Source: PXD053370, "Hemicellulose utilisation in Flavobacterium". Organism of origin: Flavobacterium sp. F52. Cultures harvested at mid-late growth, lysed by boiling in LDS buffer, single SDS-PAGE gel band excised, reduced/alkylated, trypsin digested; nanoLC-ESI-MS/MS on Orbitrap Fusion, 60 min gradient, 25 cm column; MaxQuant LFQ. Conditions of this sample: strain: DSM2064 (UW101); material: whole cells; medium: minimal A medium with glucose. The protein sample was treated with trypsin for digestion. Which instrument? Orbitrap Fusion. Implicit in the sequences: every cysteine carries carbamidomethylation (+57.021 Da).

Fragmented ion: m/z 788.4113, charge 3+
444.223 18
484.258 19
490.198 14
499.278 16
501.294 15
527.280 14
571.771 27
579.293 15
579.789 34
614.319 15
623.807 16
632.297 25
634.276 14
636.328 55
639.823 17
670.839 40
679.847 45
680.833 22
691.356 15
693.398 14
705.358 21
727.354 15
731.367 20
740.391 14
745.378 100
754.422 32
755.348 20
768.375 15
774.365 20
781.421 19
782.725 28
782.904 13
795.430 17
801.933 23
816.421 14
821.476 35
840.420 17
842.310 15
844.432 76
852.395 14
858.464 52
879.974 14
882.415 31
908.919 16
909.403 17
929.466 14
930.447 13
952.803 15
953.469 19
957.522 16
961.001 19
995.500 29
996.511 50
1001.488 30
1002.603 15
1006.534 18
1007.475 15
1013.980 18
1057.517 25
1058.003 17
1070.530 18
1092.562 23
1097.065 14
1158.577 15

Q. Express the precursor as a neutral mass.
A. Neutral mass = 3 × (m/z − 1.00728) = 2362.212 Da.

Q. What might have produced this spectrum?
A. GVWRPGDNLYLSFILNDAANK
Est. probability: 0.99
Close rivals: none

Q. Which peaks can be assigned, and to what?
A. 499.278 = b4, 579.293 = b5-NH3, 579.789 = b10²⁺, 632.297 = y6, 636.328 = b11²⁺, 670.839 = b12-H2O²⁺, 679.847 = b12²⁺, 745.378 = y7, 768.375 = b7, 782.725 = parent-NH3³⁺, 858.464 = y8, 882.415 = b8, 995.500 = b9, 1092.562 = y10, 1158.577 = b10